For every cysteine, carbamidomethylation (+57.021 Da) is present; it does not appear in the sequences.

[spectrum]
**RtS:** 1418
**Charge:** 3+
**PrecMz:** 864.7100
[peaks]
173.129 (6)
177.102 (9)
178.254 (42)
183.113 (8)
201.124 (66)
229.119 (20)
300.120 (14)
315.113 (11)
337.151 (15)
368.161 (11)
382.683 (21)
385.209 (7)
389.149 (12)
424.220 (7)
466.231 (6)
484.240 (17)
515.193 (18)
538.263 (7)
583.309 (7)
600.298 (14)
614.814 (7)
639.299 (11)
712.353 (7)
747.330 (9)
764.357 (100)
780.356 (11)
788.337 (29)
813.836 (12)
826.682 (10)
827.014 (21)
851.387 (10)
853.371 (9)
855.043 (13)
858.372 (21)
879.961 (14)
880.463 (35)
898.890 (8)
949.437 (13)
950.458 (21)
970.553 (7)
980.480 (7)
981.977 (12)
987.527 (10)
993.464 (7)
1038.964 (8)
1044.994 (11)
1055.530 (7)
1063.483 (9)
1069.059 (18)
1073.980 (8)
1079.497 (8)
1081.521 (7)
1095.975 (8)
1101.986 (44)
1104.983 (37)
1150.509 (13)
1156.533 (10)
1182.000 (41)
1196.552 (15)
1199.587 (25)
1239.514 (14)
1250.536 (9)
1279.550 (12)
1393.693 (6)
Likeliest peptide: GFYPSDISVEW[Dioxidation]ESNGQPENNYK
Conf.: 40%
Other contenders: something unlisted 60%
What each peak is: 424.220: y_3, 538.263: y_4, 764.357: y_6, 382.683: y_6++, 949.437: y_8, 1063.483: y_9, 1150.509: y_10, 1279.550: y_11, 813.836: y_13++, 368.161: b_3, 780.356: b_7, 747.330: y_6-NH3, 177.102: a_2, 300.120: int(PSD)

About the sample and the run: Species: Homo sapiens. Peptides were generated by digestion with trypsin. The mass spectrometer used was Orbitrap Fusion Lumos, with HCD as the fragmentation method.